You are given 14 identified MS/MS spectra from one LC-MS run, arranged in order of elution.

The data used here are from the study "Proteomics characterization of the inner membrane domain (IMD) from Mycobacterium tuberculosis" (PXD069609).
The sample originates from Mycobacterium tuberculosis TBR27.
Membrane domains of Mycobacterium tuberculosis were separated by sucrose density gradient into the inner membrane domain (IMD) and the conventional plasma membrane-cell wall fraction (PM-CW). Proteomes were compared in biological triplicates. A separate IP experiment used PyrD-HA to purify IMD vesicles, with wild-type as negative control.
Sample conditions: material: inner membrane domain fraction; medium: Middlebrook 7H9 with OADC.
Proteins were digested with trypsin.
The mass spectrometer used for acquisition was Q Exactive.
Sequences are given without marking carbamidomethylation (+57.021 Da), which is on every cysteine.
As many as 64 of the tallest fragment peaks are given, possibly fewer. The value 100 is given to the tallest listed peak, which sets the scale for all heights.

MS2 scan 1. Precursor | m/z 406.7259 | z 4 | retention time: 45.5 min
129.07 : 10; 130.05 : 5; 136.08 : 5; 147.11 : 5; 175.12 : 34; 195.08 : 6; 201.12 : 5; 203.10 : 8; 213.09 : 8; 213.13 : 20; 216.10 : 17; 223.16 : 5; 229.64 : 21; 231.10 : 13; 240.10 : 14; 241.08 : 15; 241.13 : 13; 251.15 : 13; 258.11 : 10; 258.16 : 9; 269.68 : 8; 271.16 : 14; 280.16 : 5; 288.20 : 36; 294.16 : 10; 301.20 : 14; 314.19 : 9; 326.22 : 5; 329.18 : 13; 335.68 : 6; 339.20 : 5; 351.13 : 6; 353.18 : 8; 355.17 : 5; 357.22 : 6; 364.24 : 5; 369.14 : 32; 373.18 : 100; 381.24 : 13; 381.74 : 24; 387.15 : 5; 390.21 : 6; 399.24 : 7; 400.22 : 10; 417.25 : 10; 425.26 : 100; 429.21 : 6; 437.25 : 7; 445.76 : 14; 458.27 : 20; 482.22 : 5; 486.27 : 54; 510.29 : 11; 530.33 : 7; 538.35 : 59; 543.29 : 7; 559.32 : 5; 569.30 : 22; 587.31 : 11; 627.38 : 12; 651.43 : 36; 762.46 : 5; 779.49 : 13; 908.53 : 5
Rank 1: TRDLTEEQLIHLR, probability 99%
Modified residues: none
Share of listed intensity explained: 74%
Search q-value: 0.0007
Order not shown by the fragments: T1-R2
Ion assignments: y1+ 175.12, int. TE-CO 203.10, int. TE-H2O 213.09, y3++ 213.13, int. IH-CO 223.16, int. TE 231.10, int. EQ-H2O 240.10, b2-NH3+ 241.13, int. IH 251.15, int. EQ 258.11, b2+ 258.16, y4++ 269.68, y2+ 288.20, b5++ 294.16, y5++ 326.22, b3-H2O+ 355.17, int. LIH 364.24, int. EEQ-H2O 369.14, b3+ 373.18, y6-NH3++ 381.74, int. EEQ 387.15, y3+ 425.26, y7-H2O++ 445.76, a4+ 458.27, b4+ 486.27, y8-H2O++ 510.29, y4+ 538.35, a5+ 559.32, b5-H2O+ 569.30, b5+ 587.31, y5+ 651.43, y6-NH3+ 762.46, y6+ 779.49, y7+ 908.53

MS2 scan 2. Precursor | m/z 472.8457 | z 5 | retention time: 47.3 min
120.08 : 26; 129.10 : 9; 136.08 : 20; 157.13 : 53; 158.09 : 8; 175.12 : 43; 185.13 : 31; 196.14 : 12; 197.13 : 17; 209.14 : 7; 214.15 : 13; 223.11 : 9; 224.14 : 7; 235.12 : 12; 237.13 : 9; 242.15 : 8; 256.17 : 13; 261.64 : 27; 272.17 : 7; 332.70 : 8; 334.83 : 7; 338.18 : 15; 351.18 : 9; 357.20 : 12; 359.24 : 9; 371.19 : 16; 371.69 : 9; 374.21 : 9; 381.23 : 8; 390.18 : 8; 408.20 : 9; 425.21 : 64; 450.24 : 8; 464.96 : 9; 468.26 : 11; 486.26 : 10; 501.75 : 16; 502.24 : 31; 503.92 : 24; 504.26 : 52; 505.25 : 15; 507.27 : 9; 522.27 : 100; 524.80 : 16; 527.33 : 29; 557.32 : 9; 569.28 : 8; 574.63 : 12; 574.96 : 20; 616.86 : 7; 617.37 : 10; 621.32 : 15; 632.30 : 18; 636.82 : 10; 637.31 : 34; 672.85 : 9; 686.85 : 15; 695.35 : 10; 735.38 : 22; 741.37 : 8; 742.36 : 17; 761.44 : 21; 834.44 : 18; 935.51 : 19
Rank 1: QLVSHGHFNVNGVHVNVPSYR, probability 90%
Modified residues: none
Share of listed intensity explained: 60%
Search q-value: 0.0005
Order not shown by the fragments: Q1-L2, V3-V13, N16-V17
Ion assignments: imm. F 120.08, imm. Y 136.08, y1-NH3+ 158.09, y1+ 175.12, int. VP 197.13, int. VH-CO 209.14, a2+ 214.15, b2-H2O+ 224.14, int. VH 237.13, b2+ 242.15, y4++ 261.64, y2+ 338.18, int. HVN 351.18, b7-H2O++ 371.19, b7-NH3++ 371.69, int. NGVH 408.20, y3+ 425.21, int. VHVN 450.24, y8++ 486.26, b9-H2O++ 501.75, b9-NH3++ 502.24, y4-H2O+ 504.26, y4-NH3+ 505.25, y4+ 522.27, b12-H2O++ 636.82, b12-NH3++ 637.31, b13-NH3++ 686.85, b13++ 695.35, y6+ 735.38, b7-H2O+ 741.37, b7-NH3+ 742.36, y7+ 834.44

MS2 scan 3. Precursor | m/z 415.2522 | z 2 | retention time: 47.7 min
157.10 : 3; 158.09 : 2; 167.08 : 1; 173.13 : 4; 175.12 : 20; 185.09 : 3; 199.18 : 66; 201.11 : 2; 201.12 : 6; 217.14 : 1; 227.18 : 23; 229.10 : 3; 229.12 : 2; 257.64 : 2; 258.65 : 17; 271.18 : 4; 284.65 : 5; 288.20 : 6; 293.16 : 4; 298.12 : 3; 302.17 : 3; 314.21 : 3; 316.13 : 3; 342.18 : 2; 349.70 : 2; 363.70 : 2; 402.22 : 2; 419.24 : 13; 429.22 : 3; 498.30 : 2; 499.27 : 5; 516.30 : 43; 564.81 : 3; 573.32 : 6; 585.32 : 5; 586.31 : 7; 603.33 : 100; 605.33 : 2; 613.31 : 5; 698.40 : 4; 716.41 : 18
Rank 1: LLSPMLR, probability 99%
Modified residues: none
Share of listed intensity explained: 93%
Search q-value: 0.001
Order not shown by the fragments: none
Ion assignments: int. SP-CO 157.10, y1-NH3+ 158.09, int. SP-H2O 167.08, int. LS-CO 173.13, y1+ 175.12, int. SP 185.09, a2+ 199.18, int. PM-CO 201.11, int. LS 201.12, b2+ 227.18, int. PM 229.10, y4++ 258.65, y2-NH3+ 271.18, y2+ 288.20, y5-H2O++ 293.16, int. SPM-H2O 298.12, y5++ 302.17, b3+ 314.21, int. SPM 316.13, int. PML 342.18, y6-H2O++ 349.70, y3-NH3+ 402.22, y3+ 419.24, int. LSPM 429.22, y4-NH3+ 499.27, y4+ 516.30, y5-H2O+ 585.32, y5-NH3+ 586.31, y5+ 603.33, y6-H2O+ 698.40, y6+ 716.41

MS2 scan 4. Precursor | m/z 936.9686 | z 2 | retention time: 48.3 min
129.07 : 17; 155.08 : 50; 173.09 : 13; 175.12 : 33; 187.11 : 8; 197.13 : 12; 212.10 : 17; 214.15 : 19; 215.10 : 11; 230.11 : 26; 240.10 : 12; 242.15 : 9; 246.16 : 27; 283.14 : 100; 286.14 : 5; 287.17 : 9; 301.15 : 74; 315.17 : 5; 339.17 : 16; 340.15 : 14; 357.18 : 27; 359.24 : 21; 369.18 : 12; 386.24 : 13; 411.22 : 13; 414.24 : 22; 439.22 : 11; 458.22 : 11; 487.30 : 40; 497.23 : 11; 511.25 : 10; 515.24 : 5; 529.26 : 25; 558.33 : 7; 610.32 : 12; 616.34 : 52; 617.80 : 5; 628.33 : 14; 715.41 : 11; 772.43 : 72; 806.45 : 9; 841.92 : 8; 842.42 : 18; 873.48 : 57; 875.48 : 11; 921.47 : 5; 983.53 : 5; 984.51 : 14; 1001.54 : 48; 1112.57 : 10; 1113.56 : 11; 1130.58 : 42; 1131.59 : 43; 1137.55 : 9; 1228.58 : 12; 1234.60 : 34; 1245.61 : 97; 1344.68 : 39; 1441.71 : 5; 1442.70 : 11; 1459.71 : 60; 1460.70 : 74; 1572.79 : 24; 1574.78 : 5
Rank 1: ATQIDVDEQTGVEQLAR, probability 99%
Modified residues: none
Share of listed intensity explained: 84%
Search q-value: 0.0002
Order not shown by the fragments: A1-T2
Ion assignments: b2-H2O+ 155.08, b2+ 173.09, y1+ 175.12, int. DV-CO 187.11, int. TQ-H2O 212.10, int. QI-CO 214.15, int. DV 215.10, int. TQ 230.11, int. QI 242.15, y2+ 246.16, b3-H2O+ 283.14, int. GVE 286.14, b3+ 301.15, int. QID 357.18, y3+ 359.24, a4+ 386.24, b4+ 414.24, int. TQID 458.22, y4+ 487.30, b5-H2O+ 511.25, b5+ 529.26, b6-H2O+ 610.32, y5+ 616.34, b6+ 628.33, y6+ 715.41, y7+ 772.43, y15-H2O++ 841.92, y15-NH3++ 842.42, y8+ 873.48, y9-H2O+ 983.53, y9-NH3+ 984.51, y9+ 1001.54, y10-H2O+ 1112.57, y10-NH3+ 1113.56, y10+ 1130.58, y10+ isotope 1131.59, y11-NH3+ 1228.58, y11+ 1245.61, y12+ 1344.68, y13+ 1459.71, y13+ isotope 1460.70, y14+ 1572.79

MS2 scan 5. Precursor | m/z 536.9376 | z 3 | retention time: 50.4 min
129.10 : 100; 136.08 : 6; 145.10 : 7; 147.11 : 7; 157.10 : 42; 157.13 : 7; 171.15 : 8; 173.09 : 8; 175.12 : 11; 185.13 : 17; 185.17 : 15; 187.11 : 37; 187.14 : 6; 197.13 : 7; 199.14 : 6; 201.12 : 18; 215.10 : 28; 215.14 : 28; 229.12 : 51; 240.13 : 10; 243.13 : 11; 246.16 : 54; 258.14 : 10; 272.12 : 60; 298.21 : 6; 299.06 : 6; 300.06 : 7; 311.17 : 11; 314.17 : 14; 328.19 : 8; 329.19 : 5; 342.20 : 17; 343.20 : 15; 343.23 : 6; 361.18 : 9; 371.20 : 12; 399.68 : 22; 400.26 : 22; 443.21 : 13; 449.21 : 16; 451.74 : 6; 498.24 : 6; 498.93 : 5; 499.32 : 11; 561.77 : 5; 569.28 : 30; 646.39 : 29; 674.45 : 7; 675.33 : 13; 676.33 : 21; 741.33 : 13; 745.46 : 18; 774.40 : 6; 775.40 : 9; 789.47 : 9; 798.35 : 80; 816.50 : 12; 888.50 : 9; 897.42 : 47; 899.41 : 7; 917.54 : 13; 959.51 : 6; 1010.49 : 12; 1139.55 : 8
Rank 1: GVDVVEIVGGDAHDAR, probability 99%
Modified residues: none
Share of listed intensity explained: 69%
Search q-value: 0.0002
Order not shown by the fragments: G1-V2, G10-D11
Ion assignments: a2+ 129.10, b2+ 157.10, int. VV-CO 171.15, y1+ 175.12, int. VD-CO 187.11, int. VV 199.14, int. VE-CO 201.12, int. VD 215.10, int. EI-CO 215.14, int. VE 229.12, int. EI 243.13, y2+ 246.16, b3+ 272.12, int. VDV 314.17, int. VVE 328.19, int. VEI 342.20, a4+ 343.20, y3+ 361.18, b4+ 371.20, y8++ 399.68, int. DVVE 443.21, y9++ 449.21, y4+ 498.24, y5+ 569.28, y7+ 741.33, y8+ 798.35, y9+ 897.42, y10+ 1010.49, y11+ 1139.55

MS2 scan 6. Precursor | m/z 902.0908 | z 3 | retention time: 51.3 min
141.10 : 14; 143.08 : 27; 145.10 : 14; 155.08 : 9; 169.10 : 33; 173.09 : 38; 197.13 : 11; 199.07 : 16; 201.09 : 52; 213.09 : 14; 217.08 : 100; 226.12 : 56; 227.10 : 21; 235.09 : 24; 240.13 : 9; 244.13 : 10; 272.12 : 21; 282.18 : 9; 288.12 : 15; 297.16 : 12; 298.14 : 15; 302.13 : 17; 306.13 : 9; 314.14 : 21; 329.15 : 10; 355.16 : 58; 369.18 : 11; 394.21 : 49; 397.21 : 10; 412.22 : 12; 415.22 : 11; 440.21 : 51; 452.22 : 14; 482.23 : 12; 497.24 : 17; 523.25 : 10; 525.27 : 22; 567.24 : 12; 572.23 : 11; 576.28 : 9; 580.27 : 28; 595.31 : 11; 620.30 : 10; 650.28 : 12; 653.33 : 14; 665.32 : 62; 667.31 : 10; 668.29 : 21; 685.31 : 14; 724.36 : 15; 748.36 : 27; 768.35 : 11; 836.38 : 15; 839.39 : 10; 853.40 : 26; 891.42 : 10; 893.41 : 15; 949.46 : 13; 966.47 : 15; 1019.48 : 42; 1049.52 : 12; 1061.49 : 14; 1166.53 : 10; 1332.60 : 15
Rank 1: AAEPAPQPEQPDTPALGGEQAELTAES, probability 90%
Modified residues: none
Share of listed intensity explained: 56%
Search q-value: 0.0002
Order not shown by the fragments: P6-Q7, P8-E9, P11-T13, P14-T24, E26-S27
Ion assignments: b2+ 143.08, y2-H2O+ 217.08, y2+ 235.09, a3+ 244.13, b3+ 272.12, int. PAL 282.18, y3-H2O+ 288.12, int. APQ 297.16, int. AEP 298.14, int. TAE 302.13, y3+ 306.13, int. PDT 314.14, int. EQA 329.15, int. QPE 355.16, b4+ 369.18, int. PAPQ 394.21, a5+ 412.22, int. AELT 415.22, b5+ 440.21, int. PQPE 452.22, int. PDTPA 482.23, int. PALGGE 525.27, int. PEQPD 567.24, int. PQPEQ 580.27, int. PDTPAL 595.31, int. PAPQPE 620.30, b7+ 665.32, int. PEQPDT 668.29, b9+ 891.42, b10+ 1019.48, b13+ 1332.60

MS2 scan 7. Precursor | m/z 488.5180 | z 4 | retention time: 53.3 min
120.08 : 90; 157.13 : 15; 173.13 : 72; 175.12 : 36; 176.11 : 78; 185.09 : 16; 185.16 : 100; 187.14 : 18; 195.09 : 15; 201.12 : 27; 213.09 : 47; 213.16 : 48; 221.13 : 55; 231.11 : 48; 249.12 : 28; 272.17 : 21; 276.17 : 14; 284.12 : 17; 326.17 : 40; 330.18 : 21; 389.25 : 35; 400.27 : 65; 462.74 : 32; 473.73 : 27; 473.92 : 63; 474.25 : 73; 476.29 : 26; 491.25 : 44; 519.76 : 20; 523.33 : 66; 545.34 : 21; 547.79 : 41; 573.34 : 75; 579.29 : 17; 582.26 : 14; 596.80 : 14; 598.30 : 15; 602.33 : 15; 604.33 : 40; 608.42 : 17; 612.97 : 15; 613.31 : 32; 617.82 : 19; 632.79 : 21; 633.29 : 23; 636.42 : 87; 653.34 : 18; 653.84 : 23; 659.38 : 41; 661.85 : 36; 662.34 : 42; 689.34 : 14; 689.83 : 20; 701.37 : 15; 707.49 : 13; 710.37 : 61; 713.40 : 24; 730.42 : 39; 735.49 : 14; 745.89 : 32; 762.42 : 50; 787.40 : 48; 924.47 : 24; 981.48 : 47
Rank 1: FTVIAPDLLGHGQSDKPR, probability 90%
Modified residues: none
Share of listed intensity explained: 47%
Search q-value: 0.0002
Order not shown by the fragments: F1-T2, V3-I4, G12-Q13, S14-D15
Ion assignments: imm. F 120.08, y1+ 175.12, a2+ 221.13, b2-H2O+ 231.11, b2+ 249.12, y2+ 272.17, int. APD 284.12, int. PDL 326.17, b3-H2O+ 330.18, y3+ 400.27, y8++ 462.74, y13+++ 473.92, y13+++ isotope 474.25, y9++ 491.25, y10++ 547.79, y5+ 602.33, y11++ 604.33, y12-NH3++ 653.34, y12-NH3++ isotope 653.84, y12++ 661.85, y12++ isotope 662.34, y13-H2O++ 701.37, y13++ 710.37, y14++ 745.89, y7+ 787.40, y8+ 924.47, y9+ 981.48

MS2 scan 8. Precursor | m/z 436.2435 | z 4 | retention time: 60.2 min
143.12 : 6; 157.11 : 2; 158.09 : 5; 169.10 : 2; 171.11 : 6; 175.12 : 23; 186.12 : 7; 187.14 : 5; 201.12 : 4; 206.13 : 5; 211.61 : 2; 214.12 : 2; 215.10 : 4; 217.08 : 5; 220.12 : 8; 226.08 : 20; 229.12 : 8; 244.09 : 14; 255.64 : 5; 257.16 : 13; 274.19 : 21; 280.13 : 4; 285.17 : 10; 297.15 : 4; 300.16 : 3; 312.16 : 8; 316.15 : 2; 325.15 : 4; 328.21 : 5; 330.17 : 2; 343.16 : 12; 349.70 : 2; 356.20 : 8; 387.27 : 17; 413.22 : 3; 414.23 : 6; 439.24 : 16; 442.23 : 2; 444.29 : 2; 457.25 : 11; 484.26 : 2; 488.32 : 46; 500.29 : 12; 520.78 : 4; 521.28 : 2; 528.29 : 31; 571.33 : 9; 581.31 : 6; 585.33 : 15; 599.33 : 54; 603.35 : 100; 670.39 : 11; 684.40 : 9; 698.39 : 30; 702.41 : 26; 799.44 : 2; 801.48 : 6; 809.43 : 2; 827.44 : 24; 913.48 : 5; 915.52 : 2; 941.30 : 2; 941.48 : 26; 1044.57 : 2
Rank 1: RQATAAVENVVDTIVR, probability 99%
Modified residues: none
Share of listed intensity explained: 95%
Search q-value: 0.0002
Order not shown by the fragments: R1-Q2
Ion assignments: int. AV-CO 143.12, y1-H2O+ 157.11, y1-NH3+ 158.09, int. AV 171.11, y1+ 175.12, int. NV-CO 186.12, int. VE-CO 201.12, int. NV 214.12, int. VD 215.10, int. DT 217.08, b4-H2O++ 220.12, int. EN-H2O 226.08, int. VE 229.12, int. EN 244.09, b5-H2O++ 255.64, y2-NH3+ 257.16, y2+ 274.19, b2+ 285.17, b6++ 300.16, int. DTI-H2O 312.16, int. VDT 316.15, int. VEN-H2O 325.15, a3+ 328.21, int. DTI 330.17, int. VEN 343.16, b7++ 349.70, b3+ 356.20, y3+ 387.27, b4-H2O+ 439.24, int. VENV 442.23, b4+ 457.25, y4+ 488.32, a5+ 500.29, b10++ 520.78, b10++ isotope 521.28, b5+ 528.29, a6+ 571.33, b6-H2O+ 581.31, y5-H2O+ 585.33, b6+ 599.33, y5+ 603.35, a7+ 670.39, y6-H2O+ 684.40, b7+ 698.39, y6+ 702.41, a8+ 799.44, y7+ 801.48, b8-H2O+ 809.43, b8+ 827.44, a9+ 913.48, y8+ 915.52, b9+ 941.48, y9+ 1044.57

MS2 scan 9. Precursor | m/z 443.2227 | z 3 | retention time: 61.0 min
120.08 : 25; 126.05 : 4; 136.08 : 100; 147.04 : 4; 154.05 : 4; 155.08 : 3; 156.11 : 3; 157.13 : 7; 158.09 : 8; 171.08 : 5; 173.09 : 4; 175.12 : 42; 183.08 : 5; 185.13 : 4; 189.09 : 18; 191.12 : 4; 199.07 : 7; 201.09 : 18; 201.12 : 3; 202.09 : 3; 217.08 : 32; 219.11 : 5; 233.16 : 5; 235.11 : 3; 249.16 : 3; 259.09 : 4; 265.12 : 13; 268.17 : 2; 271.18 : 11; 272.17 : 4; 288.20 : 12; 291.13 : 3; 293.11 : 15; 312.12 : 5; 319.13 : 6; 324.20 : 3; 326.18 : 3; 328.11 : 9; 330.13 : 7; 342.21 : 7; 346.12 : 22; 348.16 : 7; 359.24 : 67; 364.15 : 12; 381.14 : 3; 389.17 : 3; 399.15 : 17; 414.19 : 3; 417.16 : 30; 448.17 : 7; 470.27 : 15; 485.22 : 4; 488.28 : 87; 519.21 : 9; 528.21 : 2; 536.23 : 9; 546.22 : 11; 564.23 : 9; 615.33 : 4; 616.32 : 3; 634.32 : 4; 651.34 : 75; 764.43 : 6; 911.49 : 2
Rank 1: SEEAFIYEAIR, probability 99%
Modified residues: none
Share of listed intensity explained: 89%
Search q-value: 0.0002
Order not shown by the fragments: S1-E2
Ion assignments: imm. F 120.08, imm. Y 136.08, int. AI-CO 157.13, y1-NH3+ 158.09, int. EA-CO 173.09, y1+ 175.12, int. EA-H2O 183.08, int. AI 185.13, a2+ 189.09, int. AF-CO 191.12, b2-H2O+ 199.07, int. EA 201.09, int. EA isotope 202.09, b2+ 217.08, int. AF 219.11, int. EE 259.09, int. YE-CO 265.12, y2-NH3+ 271.18, y2+ 288.20, int. YE 293.11, int. EEA-H2O 312.12, y5++ 326.18, b3-H2O+ 328.11, int. EEA 330.13, y3-NH3+ 342.21, b3+ 346.12, int. EAF 348.16, y3+ 359.24, int. YEA 364.15, a4+ 389.17, b4-H2O+ 399.15, b4+ 417.16, y4-H2O+ 470.27, y4+ 488.28, a5+ 536.23, b5-H2O+ 546.22, b5+ 564.23, y5-NH3+ 634.32, y5+ 651.34, y6+ 764.43, y7+ 911.49

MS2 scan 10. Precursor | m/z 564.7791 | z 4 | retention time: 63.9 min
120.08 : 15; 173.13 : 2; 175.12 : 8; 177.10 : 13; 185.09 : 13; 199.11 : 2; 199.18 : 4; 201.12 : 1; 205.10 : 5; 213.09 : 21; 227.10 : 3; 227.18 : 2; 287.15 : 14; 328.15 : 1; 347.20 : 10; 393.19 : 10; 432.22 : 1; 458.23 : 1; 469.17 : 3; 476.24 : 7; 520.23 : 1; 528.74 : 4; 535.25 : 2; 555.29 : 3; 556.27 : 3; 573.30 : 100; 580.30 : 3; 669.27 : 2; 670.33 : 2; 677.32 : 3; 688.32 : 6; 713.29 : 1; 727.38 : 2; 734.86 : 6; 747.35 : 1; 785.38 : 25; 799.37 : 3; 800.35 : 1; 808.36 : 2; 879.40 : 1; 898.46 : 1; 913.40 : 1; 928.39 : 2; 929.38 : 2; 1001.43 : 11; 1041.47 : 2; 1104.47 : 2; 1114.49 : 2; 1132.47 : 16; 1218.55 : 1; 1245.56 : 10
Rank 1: GFQSIHESDMLLLPDPETAR, probability 99%
Modified residues: none
Share of listed intensity explained: 88%
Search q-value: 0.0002
Order not shown by the fragments: G1-F2, Q3-H6, S8-D9, T18-A19
Ion assignments: imm. F 120.08, int. SI-CO 173.13, y1+ 175.12, a2+ 177.10, int. PD-CO 185.09, int. PE-CO 199.11, int. LL-CO 199.18, int. SI 201.12, b2+ 205.10, int. PD 213.09, int. PE 227.10, int. LL 227.18, y5++ 287.15, int. PET 328.15, y3+ 347.20, y7++ 393.19, y4-H2O+ 458.23, int. HESD 469.17, y4+ 476.24, y5-H2O+ 555.29, y5-NH3+ 556.27, y5+ 573.30, b6+ 670.33, y6+ 688.32, y7+ 785.38, b7+ 799.37, y8+ 898.46, b9+ 1001.43, a10+ 1104.47, b10+ 1132.47, b11+ 1245.56

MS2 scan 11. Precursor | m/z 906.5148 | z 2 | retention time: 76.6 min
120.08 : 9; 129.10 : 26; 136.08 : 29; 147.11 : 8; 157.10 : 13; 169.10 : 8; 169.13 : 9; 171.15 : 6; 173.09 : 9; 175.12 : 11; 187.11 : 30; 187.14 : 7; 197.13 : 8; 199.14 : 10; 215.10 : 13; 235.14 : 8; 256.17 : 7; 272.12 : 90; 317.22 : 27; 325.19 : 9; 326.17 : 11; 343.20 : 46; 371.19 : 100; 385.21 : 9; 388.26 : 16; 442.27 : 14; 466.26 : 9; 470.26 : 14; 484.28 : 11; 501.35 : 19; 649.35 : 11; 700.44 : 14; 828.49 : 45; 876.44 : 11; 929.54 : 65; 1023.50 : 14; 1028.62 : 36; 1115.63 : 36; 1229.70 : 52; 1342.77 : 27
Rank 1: GVDVVLNSVTGAAQLAGLK, probability 99%
Modified residues: none
Share of listed intensity explained: 74%
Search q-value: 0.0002
Order not shown by the fragments: G1-V2, L6-N7, G11-A12, A13-Q14, G17-L18
Ion assignments: a2+ 129.10, y1+ 147.11, b2+ 157.10, int. SV-H2O 169.10, int. VV-CO 171.15, int. SV 187.11, int. VV 199.14, int. VD 215.10, b3+ 272.12, y3+ 317.22, a4+ 343.20, b4+ 371.19, y4+ 388.26, a5+ 442.27, b5+ 470.26, y5+ 501.35, y7+ 700.44, y9+ 828.49, y10+ 929.54, y11+ 1028.62, y12+ 1115.63, y14+ 1342.77

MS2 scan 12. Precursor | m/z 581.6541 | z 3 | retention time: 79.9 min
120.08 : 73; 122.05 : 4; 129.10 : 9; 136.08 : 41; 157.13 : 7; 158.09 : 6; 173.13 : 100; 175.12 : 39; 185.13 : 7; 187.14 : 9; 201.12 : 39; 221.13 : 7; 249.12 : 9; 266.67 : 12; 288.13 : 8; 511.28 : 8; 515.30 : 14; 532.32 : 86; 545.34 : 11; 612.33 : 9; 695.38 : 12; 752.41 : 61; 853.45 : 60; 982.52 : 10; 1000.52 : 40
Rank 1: TVATGVTIFTGYPFLR, probability 90%
Modified residues: none
Share of listed intensity explained: 92%
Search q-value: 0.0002
Order not shown by the fragments: T1-V2, A3-I8, P13-L15
Ion assignments: imm. F 120.08, imm. Y 136.08, y1-NH3+ 158.09, a2+ 173.13, y1+ 175.12, b2+ 201.12, int. FT-CO 221.13, int. FT 249.12, y4++ 266.67, b6-H2O+ 511.28, y4-NH3+ 515.30, y4+ 532.32, b7-H2O+ 612.33, y5+ 695.38, y6+ 752.41, y7+ 853.45, y8-H2O+ 982.52, y8+ 1000.52

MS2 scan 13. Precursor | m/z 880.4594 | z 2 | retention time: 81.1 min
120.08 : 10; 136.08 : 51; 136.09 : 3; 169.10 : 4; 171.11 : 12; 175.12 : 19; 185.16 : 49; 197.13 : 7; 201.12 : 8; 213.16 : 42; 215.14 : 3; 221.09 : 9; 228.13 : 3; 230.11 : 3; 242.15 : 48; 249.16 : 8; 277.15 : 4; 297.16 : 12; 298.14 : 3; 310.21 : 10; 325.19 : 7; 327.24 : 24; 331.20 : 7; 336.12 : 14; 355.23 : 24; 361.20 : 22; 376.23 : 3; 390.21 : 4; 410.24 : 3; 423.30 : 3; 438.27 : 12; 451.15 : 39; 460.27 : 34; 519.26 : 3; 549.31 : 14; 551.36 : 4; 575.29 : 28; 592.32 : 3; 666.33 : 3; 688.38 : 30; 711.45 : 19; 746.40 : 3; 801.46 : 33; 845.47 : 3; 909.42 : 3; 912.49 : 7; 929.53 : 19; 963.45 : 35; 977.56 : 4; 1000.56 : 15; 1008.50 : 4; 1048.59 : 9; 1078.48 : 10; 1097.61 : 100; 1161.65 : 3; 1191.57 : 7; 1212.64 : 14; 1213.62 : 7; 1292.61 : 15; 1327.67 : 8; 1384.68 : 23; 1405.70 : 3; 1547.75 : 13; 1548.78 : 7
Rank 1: VLYGDDPAQLLDVWR, probability 90%
Modified residues: none
Share of listed intensity explained: 72%
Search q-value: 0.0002
Order not shown by the fragments: V1-L2
Ion assignments: imm. Y 136.08, int. PA 169.10, y1+ 175.12, a2+ 185.16, b2+ 213.16, int. YG 221.09, int. QL 242.15, int. LY-CO 249.16, int. LY 277.15, int. PAQ 297.16, int. YGD 336.12, int. QLL 355.23, y2+ 361.20, b3+ 376.23, int. PAQL 410.24, int. YGDD 451.15, y3+ 460.27, y9++ 549.31, y4+ 575.29, y5+ 688.38, y6+ 801.46, y7-NH3+ 912.49, y7+ 929.53, y8+ 1000.56, y9+ 1097.61, y10+ 1212.64, y11+ 1327.67, y12+ 1384.68, y13+ 1547.75

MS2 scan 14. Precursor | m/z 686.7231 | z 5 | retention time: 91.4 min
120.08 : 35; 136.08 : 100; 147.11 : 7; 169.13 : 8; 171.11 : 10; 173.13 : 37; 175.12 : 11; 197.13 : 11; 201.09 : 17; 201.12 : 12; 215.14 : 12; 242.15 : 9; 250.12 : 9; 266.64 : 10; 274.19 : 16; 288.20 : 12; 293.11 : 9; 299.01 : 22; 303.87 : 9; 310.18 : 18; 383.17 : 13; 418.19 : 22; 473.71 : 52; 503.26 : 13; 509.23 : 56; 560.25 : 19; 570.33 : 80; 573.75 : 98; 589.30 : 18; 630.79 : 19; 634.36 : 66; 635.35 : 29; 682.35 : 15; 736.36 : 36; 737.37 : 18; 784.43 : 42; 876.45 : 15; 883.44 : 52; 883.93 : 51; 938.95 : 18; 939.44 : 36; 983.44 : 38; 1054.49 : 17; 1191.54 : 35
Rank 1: GHHEVGSGGQAEINYQFNSLLHAADDMQLYK, probability 90%
Modified residues: none
Share of listed intensity explained: 60%
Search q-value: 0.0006
Order not shown by the fragments: G1-V5, G6-Q10, I13-Q16, F17-L21, A24-D26, M27-L29
Ion assignments: imm. F 120.08, imm. Y 136.08, y1+ 147.11, int. SL-CO 173.13, int. AE 201.09, int. SL 201.12, int. QL 242.15, y2+ 310.18, b10++ 473.71, b11++ 509.23, b5+ 560.25, b12++ 573.75, y15+++ 589.30, y5+ 682.35, y15++ 883.44, y15++ isotope 883.93, y16-NH3++ 938.95, y16-NH3++ isotope 939.44, y8+ 983.44, y9+ 1054.49, y10+ 1191.54